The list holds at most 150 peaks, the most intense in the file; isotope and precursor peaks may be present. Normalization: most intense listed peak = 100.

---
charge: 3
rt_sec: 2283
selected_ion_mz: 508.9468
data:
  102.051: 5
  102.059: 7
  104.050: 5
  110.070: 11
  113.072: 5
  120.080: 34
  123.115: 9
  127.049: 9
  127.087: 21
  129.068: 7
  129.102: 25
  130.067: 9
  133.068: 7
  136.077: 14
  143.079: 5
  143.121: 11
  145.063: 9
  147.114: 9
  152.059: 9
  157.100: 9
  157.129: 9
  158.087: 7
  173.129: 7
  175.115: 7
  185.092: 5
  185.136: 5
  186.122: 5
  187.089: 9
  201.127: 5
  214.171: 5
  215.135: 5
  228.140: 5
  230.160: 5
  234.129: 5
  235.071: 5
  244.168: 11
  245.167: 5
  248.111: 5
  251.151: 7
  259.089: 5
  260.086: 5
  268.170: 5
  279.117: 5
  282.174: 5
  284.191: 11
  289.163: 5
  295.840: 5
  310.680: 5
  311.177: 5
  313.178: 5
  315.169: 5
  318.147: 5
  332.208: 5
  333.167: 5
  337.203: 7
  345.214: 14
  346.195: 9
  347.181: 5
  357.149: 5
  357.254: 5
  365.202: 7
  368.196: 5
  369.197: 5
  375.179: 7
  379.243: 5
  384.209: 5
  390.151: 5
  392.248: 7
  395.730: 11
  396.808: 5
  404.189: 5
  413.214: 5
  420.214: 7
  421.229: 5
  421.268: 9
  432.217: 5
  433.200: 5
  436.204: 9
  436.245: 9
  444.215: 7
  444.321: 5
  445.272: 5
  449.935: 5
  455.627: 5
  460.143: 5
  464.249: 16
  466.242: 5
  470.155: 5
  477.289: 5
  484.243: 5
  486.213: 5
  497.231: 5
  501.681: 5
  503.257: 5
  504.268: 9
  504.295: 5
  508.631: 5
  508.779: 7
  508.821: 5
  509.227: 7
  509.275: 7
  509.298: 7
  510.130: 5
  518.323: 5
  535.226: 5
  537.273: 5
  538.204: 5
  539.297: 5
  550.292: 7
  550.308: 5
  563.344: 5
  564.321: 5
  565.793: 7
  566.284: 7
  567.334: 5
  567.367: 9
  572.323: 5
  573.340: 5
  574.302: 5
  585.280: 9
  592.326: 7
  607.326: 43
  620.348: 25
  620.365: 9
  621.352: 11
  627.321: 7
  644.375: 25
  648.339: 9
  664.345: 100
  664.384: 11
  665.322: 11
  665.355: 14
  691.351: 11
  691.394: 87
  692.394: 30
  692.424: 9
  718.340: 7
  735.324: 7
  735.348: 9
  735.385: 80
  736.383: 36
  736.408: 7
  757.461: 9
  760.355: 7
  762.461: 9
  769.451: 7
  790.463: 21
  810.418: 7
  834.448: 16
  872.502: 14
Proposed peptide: HINVVGAVAGGEVFR (confident, 99%)
Theoretical neutral mass: 1523.8209 Da; Mass error: -1.5 ppm; Intensity explained: 41%; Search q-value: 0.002
Peak assignments: 110.070 -> immonium H | 120.080 -> immonium F | 129.068 -> int. GA | 175.115 -> y1 | 251.151 -> b2 | 282.174 -> b5^2 | 310.680 -> b6^2 | 337.203 -> a3 | 346.195 -> b7^2 | 347.181 -> b3-H2O | 368.196 -> y7^2 | 395.730 -> b8^2 | 550.292 -> y4 | 572.323 -> y12-NH3^2 | 607.326 -> y5 | 620.348 -> b6 | 621.352 -> b6 iso1 | 664.345 -> y6 | 691.394 -> b7 | 692.394 -> b7 iso1 | 718.340 -> y7-NH3 | 735.385 -> y7 | 736.383 -> y7 iso1 | 762.461 -> a8 | 790.463 -> b8 | 834.448 -> y8

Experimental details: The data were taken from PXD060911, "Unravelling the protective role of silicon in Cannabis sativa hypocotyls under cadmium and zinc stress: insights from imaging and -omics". organism=Cannabis sativa. The sample was digested using trypsin. Fragmentation by CID; spectra measured on TripleTOF 6600.